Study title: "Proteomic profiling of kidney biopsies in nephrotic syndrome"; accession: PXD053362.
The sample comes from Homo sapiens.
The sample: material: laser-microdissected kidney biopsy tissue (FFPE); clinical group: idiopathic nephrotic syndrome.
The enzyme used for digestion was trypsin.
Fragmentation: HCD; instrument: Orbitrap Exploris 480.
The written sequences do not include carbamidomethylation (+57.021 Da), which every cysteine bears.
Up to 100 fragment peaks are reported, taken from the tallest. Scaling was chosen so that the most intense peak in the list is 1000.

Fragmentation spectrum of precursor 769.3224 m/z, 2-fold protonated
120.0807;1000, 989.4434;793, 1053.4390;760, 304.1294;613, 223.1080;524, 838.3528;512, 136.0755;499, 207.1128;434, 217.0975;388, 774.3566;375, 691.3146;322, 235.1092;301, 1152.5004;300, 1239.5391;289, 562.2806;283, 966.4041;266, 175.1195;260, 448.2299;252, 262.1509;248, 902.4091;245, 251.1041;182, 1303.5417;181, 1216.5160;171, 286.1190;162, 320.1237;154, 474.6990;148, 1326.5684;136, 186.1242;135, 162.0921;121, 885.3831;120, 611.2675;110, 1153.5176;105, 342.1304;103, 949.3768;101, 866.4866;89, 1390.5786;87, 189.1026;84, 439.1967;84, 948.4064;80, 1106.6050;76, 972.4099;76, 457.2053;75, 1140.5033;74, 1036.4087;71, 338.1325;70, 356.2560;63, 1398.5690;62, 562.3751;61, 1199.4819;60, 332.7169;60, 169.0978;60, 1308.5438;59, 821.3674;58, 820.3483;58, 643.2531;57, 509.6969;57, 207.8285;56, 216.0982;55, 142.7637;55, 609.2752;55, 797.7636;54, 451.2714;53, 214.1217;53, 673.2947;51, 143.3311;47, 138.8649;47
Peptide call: FSSYSQM(ox)ENWSR
Reliability: secure, 99%
Competing matches: none close
PTMs: oxidation on M7
Formula: C66H92N18O23S
Precursor error: -0.1 ppm
Share of listed intensity explained: 77%
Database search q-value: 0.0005
Taxon: Homo sapiens
Ion assignments:
imm(F)	120.0807
y8-CH4SO	989.4434
y8	1053.4390
b3-H2O	304.1294
SY-CO internal	223.1080
y6	838.3528
imm(Y)	136.0755
a2	207.1128
b2-H2O	217.0975
y6-CH4SO	774.3566
y5	691.3146
b2	235.1092
y10-CH4SO	1239.5391
y4	562.2806
y7	966.4041
y1	175.1195
y3	448.2299
y2	262.1509
y7-CH4SO	902.4091
SY internal	251.1041
y10	1303.5417
y9	1216.5160
y7-H2O++	474.6990
y11-CH4SO	1326.5684
y7-NH3	949.3768
y11	1390.5786
y7-H2O	948.4064
y8-NH3	1036.4087
y9-NH3	1199.4819
y6-H2O	820.3483
SQ internal	216.0982
y5-H2O	673.2947